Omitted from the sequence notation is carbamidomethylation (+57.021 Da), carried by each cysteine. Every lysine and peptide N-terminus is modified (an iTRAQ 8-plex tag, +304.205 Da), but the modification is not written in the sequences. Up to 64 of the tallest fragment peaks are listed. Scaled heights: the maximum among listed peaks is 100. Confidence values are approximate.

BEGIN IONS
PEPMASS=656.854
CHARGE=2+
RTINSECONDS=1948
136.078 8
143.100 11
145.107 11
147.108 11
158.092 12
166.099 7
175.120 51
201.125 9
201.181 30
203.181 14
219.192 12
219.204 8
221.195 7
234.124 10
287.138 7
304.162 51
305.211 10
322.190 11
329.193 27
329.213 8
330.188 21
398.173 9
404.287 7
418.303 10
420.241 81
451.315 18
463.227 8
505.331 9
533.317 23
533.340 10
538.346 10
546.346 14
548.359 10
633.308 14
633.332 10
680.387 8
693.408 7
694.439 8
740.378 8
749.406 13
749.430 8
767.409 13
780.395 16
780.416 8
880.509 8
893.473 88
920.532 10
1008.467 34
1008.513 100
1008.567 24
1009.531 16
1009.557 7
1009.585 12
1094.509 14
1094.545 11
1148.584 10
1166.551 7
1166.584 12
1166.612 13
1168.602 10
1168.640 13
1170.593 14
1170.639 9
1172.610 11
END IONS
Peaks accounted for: y1-NH3 = 158.092 | y1 = 175.120 | y2-NH3 = 287.138 | y2 = 304.162 | cleaved tag = 305.211 | b1 = 420.241 | a2 = 505.331 | b2 = 533.317 | y5 = 633.308 | b3 = 680.387 | b4-H2O = 749.406 | b4 = 767.409 | y6 = 780.395 | b5 = 880.509 | y7 = 893.473 | b6 = 1009.557
Best match: DIFSLEER [0.85] / DLFSIEER [0.15]
The sequence fits with Ile and with Leu.
Chemical formula: C51[13C]7H93N14[15N]O19; Backbone bonds with an ion: 7 of 7; Order not fixed by the main ion series: none

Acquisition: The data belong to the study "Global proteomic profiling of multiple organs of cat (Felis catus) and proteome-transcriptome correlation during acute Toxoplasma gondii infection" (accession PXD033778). Species of origin: Felis catus. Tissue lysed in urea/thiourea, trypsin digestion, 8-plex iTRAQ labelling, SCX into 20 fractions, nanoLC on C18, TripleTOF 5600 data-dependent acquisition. Conditions of this sample: time: 7 days post-infection. The protease here was trypsin. Tandem mass spectra were obtained on TripleTOF 5600.